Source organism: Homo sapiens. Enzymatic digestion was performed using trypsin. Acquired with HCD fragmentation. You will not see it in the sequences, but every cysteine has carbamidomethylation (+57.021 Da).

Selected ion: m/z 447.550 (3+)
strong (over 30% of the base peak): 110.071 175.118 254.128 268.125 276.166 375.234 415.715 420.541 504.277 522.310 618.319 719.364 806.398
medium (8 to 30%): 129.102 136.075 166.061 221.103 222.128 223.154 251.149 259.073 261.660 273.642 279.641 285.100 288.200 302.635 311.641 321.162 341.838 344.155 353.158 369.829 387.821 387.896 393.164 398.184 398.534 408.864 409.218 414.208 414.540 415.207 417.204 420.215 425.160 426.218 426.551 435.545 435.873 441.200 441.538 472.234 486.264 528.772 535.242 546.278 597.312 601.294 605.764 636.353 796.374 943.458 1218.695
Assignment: M[Oxidation]HIHSTNEVTR [99%]
Formula: C54H89N19O19S; Monoisotopic mass: 1339.6303 Da; Share of listed intensity explained: 51%; Bond coverage: 9 of 10
Peak annotations:
- y5, 618.319
- y4, 504.277
- y3, 375.234
- y2, 276.166
- immonium H, 110.071
- y6, 719.364
- y1, 175.118
- y7, 806.398
- b4 2+, 268.125
- b6-H2O 2+, 353.158
- b5 2+, 311.641
- b2, 285.100
- b3, 398.184
- prec-CH4SO 3+ iso1, 426.551
- prec-CH4SO 3+, 426.218
- b4, 535.242
- int HI, 251.149
- y8, 943.458
- y5-NH3, 601.294
- b2-CH4SO, 221.103
- int HI-CO, 223.154
- b5-H2O 2+, 302.635
- y8 2+, 472.234
- y9 2+, 528.772
- y4-H2O, 486.264
Probable co-eluting peptide: KGNNESYHYAR/3 at m/z 446.88, with y3 409.218, b4 414.208, y4 546.278, y6 796.374